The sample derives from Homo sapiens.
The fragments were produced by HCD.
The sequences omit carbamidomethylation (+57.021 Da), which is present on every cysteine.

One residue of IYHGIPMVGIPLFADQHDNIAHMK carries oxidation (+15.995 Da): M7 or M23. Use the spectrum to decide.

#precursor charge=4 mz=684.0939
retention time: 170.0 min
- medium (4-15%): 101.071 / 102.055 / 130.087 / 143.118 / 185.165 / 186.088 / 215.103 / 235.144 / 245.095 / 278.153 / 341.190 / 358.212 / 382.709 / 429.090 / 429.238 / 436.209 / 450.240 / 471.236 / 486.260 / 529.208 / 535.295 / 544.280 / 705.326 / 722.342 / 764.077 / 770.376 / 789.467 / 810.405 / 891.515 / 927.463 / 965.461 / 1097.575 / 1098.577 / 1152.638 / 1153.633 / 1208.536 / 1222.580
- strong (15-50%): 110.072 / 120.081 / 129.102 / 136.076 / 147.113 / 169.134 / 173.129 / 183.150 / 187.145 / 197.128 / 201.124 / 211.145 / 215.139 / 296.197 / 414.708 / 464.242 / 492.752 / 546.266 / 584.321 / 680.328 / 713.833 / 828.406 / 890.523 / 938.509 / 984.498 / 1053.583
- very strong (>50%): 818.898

It sits on M7: IYHGIPM(+15.99)VGIPLFADQHDNIAHMK. The site that agrees with b9 2+ at 492.752, y12 2+ at 713.833 and y14 2+ at 818.898 is M7 and not M23.

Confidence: 90%
Peak annotations:
| m/z | ion |
|---|---|
| 147.113 | y1 |
| 278.153 | y2 |
| 965.461 | y8 |
| 1208.536 | y10 |
| 713.833 | y12 2+ |
| 770.376 | y13 2+ |
| 818.898 | y14 2+ |
| 546.266 | y14 3+ |
| 471.236 | b4 |
| 584.321 | b5 |
| 341.190 | b6 2+ |
| 828.406 | b7 |
| 414.708 | b7 2+ |
| 464.242 | b8 2+ |
| 984.498 | b9 |
| 492.752 | b9 2+ |
| 1097.575 | b10 |
| 129.102 | y1-H2O |
| 130.087 | y1-NH3 |
| 810.405 | b7-H2O |
| 183.150 | IP-CO internal |
| 211.145 | IP internal |
| 245.095 | PM(+15.99) internal |
| 358.212 | PLF internal |
| 544.280 | PLFAD internal |
| 101.071 | imm. Q |
| 110.072 | imm. H |
| 120.081 | imm. F |
| 136.076 | imm. Y |
| 1098.577 | b10 isotope |